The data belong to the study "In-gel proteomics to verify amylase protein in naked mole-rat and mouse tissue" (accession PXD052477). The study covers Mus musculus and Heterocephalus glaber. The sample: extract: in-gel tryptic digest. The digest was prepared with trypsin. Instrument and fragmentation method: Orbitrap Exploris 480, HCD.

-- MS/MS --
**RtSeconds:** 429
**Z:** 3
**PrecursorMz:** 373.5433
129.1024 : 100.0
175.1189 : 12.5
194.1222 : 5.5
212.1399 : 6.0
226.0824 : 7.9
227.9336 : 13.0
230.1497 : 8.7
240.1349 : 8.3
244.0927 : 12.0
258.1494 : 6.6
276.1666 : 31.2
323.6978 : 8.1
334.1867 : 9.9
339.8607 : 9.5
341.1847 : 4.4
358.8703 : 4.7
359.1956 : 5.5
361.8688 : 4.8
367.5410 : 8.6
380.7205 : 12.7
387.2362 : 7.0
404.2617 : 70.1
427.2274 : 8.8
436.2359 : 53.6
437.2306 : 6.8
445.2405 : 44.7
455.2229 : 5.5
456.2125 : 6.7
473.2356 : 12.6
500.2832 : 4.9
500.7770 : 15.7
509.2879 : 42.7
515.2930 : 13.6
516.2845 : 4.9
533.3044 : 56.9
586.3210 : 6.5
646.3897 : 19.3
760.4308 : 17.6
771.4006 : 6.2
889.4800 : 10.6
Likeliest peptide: TKENLEKTR, probability 99%
PTMs: none; Molecular formula: C46H83N15O17; Theoretical neutral mass: 1117.6091 Da; Bonds covered: 8 of 8; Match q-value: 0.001; Order not fixed by the main ion series: none
What each peak is:
175.1189  y1
194.1222  y3-NH3(2+)
212.1399  b2-H2O
226.0824  internal EN-H2O
230.1497  b2
244.0927  internal EN
258.1494  y4-H2O(2+)
276.1666  y2
323.6978  y5(2+)
339.8607  y8(3+)
341.1847  b3-H2O
359.1956  b3
367.5410  precursor-H2O(3+)
380.7205  y6(2+)
387.2362  y3-NH3
404.2617  y3
436.2359  y7-H2O(2+)
445.2405  y7(2+)
455.2229  b4-H2O
456.2125  b4-NH3
473.2356  b4
500.2832  y8-H2O(2+)
500.7770  y8-NH3(2+)
509.2879  y8(2+)
515.2930  y4-H2O
533.3044  y4
586.3210  b5
646.3897  y5
760.4308  y6
889.4800  y7